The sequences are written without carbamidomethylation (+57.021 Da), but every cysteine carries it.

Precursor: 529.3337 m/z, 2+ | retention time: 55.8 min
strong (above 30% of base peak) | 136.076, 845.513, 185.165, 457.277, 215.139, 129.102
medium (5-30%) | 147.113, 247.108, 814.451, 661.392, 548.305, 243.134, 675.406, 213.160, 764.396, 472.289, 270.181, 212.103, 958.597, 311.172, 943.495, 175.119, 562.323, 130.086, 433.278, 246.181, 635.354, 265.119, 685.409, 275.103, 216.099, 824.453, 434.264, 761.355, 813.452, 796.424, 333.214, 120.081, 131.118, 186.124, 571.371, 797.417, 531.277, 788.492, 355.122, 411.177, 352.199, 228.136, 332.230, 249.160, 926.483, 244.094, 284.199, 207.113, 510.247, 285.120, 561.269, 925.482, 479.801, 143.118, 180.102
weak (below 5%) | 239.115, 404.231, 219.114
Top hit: VLGLIETGKK
Confidence in the match: firm
PTMs: none
Elemental formula: C48H88N12O14
Theoretical neutral mass: 1056.6543 Da
Error: -1.4 ppm
Share of listed intensity explained: 35%
Bond coverage: 8 of 9
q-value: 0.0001
Organism: Bombyx mori
Precursor neutral mass: 1056.653 Da
Order not shown by the fragments: G8-K9
Fragment matches:
129.102,y1-H2O
130.086,y1-NH3
147.113,y1
185.165,a2
213.160,b2
270.181,b3
284.199,int(LGL)
332.230,y3
433.278,y4
479.801,y9(2+)
562.323,y5
675.406,y6
788.492,y7
845.513,y8
958.597,y9

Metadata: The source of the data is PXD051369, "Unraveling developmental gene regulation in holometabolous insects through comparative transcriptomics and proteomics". The biological source of the sample is Bombyx mori. Sample conditions: material: whole animal; time: egg, freshly laid (white); stage: egg. Enzyme: trypsin. Measured on Orbitrap Exploris 480 (HCD).